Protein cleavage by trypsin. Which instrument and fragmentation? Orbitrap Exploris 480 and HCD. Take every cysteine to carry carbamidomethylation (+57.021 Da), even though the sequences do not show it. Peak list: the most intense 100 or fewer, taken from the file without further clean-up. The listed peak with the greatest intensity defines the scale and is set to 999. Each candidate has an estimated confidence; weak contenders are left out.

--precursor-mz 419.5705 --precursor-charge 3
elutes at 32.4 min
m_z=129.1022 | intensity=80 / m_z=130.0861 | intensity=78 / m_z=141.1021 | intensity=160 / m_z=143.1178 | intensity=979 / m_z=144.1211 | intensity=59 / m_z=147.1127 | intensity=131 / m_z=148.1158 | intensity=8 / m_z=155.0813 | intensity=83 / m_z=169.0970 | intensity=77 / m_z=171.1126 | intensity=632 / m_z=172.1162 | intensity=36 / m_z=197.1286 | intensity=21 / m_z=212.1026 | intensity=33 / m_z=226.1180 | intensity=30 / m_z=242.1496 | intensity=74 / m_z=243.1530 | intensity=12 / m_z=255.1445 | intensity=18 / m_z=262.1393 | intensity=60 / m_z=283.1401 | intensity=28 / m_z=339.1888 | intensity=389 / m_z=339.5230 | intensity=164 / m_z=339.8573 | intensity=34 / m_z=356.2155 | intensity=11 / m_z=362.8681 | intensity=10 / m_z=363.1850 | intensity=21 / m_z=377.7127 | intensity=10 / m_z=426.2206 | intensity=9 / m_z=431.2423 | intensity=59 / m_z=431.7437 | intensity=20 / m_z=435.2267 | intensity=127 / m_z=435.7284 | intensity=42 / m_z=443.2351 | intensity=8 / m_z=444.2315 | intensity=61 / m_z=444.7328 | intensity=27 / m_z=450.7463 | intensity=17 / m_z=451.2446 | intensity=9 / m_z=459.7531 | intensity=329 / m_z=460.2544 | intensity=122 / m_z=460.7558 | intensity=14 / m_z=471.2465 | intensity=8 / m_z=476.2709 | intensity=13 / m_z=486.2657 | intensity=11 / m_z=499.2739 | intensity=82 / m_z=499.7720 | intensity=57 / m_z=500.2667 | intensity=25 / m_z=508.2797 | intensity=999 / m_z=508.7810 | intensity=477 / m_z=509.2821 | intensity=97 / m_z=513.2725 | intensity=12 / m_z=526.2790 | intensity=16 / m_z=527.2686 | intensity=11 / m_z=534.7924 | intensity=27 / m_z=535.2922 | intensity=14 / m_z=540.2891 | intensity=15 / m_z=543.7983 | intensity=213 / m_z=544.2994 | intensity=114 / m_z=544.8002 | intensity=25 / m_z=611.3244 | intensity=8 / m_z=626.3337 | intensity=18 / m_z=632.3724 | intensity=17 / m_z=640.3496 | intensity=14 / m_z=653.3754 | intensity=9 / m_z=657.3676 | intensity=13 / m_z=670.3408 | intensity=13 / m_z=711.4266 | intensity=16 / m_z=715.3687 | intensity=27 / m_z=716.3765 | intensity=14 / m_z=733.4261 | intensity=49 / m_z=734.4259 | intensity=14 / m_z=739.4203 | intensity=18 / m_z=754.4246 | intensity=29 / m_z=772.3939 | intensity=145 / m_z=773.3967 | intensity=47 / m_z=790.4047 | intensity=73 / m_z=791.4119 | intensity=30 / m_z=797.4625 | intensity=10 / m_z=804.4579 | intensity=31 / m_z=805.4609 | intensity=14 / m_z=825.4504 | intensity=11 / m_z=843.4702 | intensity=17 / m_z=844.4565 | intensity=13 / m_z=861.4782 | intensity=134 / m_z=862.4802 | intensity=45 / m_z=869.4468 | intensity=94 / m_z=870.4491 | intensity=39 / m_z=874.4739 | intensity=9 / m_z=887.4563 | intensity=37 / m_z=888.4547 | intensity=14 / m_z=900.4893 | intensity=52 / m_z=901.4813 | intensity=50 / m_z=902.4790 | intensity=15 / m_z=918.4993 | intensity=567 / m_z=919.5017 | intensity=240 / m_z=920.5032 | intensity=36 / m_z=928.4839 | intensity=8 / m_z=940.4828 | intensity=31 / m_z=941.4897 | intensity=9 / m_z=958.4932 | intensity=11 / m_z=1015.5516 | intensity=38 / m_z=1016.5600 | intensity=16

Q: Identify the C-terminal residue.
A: The residue is lysine (K).

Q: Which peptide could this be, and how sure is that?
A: AVAPGGATRLTDK
Est. probability: 0.99

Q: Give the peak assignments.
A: y1-H2O 129.1022 | y1-NH3 130.0861 | int(AP-CO) 141.1021 | a2 143.1178 | a2 isotope 144.1211 | y1 147.1127 | y1 isotope 148.1158 | int(PG) 155.0813 | int(AP) 169.0970 | b2 171.1126 | b2 isotope 172.1162 | int(PGG) 212.1026 | int(APG) 226.1180 | b3 242.1496 | b3 isotope 243.1530 | y2 262.1393 | int(APGG) 283.1401 | y10 3+ 339.1888 | y10 3+ isotope 339.5230 | y10 3+ 2nd isotope 339.8573 | y11 3+ 362.8681 | y3 363.1850 | y8 2+ 431.2423 | y8 2+ isotope 431.7437 | y9-H2O 2+ 450.7463 | y9-H2O 2+ isotope 451.2446 | y9 2+ 459.7531 | y9 2+ isotope 460.2544 | y9 2+ 2nd isotope 460.7558 | y4 476.2709 | int(RLTD) 486.2657 | y10-H2O 2+ 499.2739 | y10-H2O 2+ isotope 499.7720 | y10 2+ 508.2797 | y10 2+ isotope 508.7810 | y10 2+ 2nd isotope 509.2821 | y11-H2O 2+ 534.7924 | y11-H2O 2+ isotope 535.2922 | int(PGGATR) 540.2891 | y11 2+ 543.7983 | y11 2+ isotope 544.2994 | y11 2+ 2nd isotope 544.8002 | y5 632.3724 | y6 733.4261 | y6 isotope 734.4259 | y7 804.4579 | y7 isotope 805.4609 | y8-H2O 843.4702 | y8-NH3 844.4565 | y8 861.4782 | y8 isotope 862.4802 | y9-H2O 900.4893 | y9-NH3 901.4813 | y9-NH3 isotope 902.4790 | y9 918.4993 | y9 isotope 919.5017 | y9 2nd isotope 920.5032 | y10 1015.5516 | y10 isotope 1016.5600